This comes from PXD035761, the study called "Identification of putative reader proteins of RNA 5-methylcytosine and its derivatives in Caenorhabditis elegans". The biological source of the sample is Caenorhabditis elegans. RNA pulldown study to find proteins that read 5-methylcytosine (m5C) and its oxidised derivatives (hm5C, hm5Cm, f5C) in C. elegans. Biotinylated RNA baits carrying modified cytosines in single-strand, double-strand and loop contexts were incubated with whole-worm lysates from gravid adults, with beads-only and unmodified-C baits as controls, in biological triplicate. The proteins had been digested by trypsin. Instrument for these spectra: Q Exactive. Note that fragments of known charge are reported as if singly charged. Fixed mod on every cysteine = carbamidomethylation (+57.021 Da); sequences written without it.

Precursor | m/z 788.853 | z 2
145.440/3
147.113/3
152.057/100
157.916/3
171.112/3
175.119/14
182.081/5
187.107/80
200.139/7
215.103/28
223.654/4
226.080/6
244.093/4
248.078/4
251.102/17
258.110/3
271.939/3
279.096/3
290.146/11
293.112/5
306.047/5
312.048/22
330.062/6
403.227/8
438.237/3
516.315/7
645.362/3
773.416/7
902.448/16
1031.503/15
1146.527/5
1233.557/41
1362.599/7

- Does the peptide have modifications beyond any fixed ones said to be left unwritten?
  No modification to report.

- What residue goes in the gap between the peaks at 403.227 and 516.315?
  The two peaks differ by 113.088; this matches leucine or isoleucine (L/I), residue mass 113.084.

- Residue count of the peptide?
  Peptide length = 13 residues.

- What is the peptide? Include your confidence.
  DVESDEEQELIDR
Certainty: very strong
Other candidates: none in contention

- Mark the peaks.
  175.119 is y1; 187.107 is a2; 215.103 is b2; 258.110 is int. EQ; 290.146 is y2; 403.227 is y3; 516.315 is y4; 645.362 is y5; 773.416 is y6; 902.448 is y7; 1031.503 is y8; 1146.527 is y9; 1233.557 is y10; 1362.599 is y11